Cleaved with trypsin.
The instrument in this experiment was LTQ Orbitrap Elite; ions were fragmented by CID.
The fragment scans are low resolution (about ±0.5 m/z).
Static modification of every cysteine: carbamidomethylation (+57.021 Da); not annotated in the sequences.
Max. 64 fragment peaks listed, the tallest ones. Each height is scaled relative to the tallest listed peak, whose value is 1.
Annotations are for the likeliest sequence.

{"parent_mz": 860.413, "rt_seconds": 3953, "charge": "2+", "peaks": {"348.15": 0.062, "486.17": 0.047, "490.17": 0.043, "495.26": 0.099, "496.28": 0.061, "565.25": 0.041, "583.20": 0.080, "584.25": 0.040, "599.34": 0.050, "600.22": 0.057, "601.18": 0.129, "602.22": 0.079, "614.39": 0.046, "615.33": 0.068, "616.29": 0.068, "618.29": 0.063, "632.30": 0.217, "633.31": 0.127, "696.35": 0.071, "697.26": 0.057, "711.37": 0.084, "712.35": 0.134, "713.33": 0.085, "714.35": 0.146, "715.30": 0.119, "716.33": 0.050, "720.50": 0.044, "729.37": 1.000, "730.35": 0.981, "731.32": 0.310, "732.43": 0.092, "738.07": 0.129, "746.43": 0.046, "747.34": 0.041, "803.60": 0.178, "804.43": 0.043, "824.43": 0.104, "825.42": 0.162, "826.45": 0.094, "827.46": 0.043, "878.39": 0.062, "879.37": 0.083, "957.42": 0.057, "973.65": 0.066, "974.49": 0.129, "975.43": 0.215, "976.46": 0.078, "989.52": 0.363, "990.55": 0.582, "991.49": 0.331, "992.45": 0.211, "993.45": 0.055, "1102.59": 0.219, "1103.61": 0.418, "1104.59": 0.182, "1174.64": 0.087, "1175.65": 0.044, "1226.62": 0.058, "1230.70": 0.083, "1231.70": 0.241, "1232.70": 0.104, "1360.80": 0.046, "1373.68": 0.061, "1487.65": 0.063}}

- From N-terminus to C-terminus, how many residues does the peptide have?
  The peptide is 15 residues long.

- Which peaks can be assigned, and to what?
  y3 348.15 | b4 490.17 | y4 495.26 | b6-H2O 600.22 | b6-NH3 601.18 | y5-H2O 614.39 | y5-NH3 615.33 | b6 618.29 | y5 632.30 | y6-H2O 711.37 | y6-NH3 712.35 | b7-NH3 714.35 | y6 729.37 | y7-H2O 824.43 | y7-NH3 825.42 | y7-NH3 13C 826.45 | b8 878.39 | b9-NH3 974.49 | y8 989.52 | y9 1102.59 | y11 1230.70

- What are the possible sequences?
  DMNEGALFLPHFNSK - 0.99

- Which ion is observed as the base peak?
  The ion at m/z 729.37 is y6, corresponding to the last 6 residues (PHFNSK), charge 1+.

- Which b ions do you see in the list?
  b4, b6 and b8.